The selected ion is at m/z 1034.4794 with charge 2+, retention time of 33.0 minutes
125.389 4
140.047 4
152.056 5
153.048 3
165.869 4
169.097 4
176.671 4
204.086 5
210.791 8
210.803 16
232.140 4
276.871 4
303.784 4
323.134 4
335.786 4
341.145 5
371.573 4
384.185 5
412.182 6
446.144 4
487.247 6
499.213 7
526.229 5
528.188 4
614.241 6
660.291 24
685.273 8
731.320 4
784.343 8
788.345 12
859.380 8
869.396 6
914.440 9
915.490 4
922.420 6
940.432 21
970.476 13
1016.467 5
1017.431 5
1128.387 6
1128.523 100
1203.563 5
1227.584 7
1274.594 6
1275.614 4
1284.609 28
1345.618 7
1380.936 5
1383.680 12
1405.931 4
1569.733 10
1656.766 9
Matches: {"APDGASGEVGVP[Oxidation]GVAGAP[Oxidation]GEEGR": "70%", "anything else": "30%"}
Neutral mass: 2066.944 Da
Assigned peaks:
| m/z | ion |
|---|---|
| 169.097 | b2 |
| 232.140 | y2 |
| 323.134 | b4-H2O |
| 341.145 | b4 |
| 384.185 | a5 |
| 412.182 | b5 |
| 499.213 | b6 |
| 660.291 | y6 |
| 685.273 | b8 |
| 731.320 | y7 |
| 784.343 | b9 |
| 788.345 | y8 |
| 859.380 | y9 |
| 922.420 | b11-H2O |
| 940.432 | b11 |
| 1128.523 | y12 |
| 1227.584 | y13 |
| 1284.609 | y14 |
| 1383.680 | y15 |
| 1569.733 | y17 |
| 1656.766 | y18 |

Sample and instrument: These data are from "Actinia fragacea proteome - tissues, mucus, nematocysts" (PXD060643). Biological source: Actinia fragacea. Experimental condition: extract: SDT buffer protein extract, trypsin digest. The protease used was trypsin. Measured on Q Exactive HF (HCD).